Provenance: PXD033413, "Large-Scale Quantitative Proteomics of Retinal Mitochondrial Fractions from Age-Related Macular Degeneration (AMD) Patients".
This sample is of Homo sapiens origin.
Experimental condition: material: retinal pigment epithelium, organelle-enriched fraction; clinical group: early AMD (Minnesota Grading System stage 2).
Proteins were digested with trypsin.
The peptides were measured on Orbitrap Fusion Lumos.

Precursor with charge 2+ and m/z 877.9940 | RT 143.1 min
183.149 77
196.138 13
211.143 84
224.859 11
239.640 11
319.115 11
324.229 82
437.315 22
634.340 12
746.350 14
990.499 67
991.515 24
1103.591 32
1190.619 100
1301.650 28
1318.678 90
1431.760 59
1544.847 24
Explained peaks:
| m/z | ion |
|---|---|
| 634.340 | y5 |
| 990.499 | y8 +LNE |
| 1103.591 | y9 +L |
| 1190.619 | y10 +S |
| 1318.678 | y11 +Q |
| 1431.760 | y12 +L |
| 1544.847 | y13 +L |
| 211.143 | b2 +PI |
| 324.229 | b3 +L |
| 437.315 | b4 +L |
| 746.350 | y6-NH3 |
| 1301.650 | y11-NH3 |
| 183.149 | a2 |
Best hit: PILLQSLLNEMNTLR (very strong)
Mods: none
Molecular formula: C77H135N21O23S
Error: -1.5 ppm
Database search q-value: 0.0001
Species: Homo sapiens
Precursor neutral mass: 1753.973 Da
Residues the ladder does not order: P1-I2, L8-E10, M11-R15